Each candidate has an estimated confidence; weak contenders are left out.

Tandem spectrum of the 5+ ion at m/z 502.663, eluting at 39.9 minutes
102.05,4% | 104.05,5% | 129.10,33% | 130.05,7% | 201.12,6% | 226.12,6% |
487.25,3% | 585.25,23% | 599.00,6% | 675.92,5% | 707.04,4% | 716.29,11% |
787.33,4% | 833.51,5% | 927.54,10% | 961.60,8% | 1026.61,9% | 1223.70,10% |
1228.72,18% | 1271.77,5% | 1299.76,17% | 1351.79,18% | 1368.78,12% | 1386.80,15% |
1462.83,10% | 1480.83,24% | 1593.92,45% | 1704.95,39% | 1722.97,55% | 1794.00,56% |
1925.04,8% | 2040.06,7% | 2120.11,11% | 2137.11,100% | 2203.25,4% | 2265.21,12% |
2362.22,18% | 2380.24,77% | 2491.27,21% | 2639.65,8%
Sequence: (ac)-SDKPDMAEIEKFDKSKLKKTE (prob. 99%)
Mods: acetylation on the N-terminus
Elemental formula: C109H181N27O38S
Calculated mass: 2508.2782 Da
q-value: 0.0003
Precursor neutral mass: 2508.279 Da
Order not fixed by the main ion series: F12-D13, S15-T20
Peak annotations:
833.51 → y7
961.60 → y8
1223.70 → y10
1351.79 → y11
1480.83 → y12
1593.92 → y13
1722.97 → y14
1794.00 → y15
1925.04 → y16
2040.06 → y17
2137.11 → y18
2265.21 → y19
2380.24 → y20
130.05 → b1
585.25 → b5
716.29 → b6
787.33 → b7
2362.22 → b20
1462.83 → y12-H2O
1704.95 → y14-H2O
102.05 → a1
104.05 → imm(M)

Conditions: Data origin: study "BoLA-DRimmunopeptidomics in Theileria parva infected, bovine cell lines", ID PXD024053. Biological source: Bos taurus. Data were acquired on peptides that had not been treated with a protease.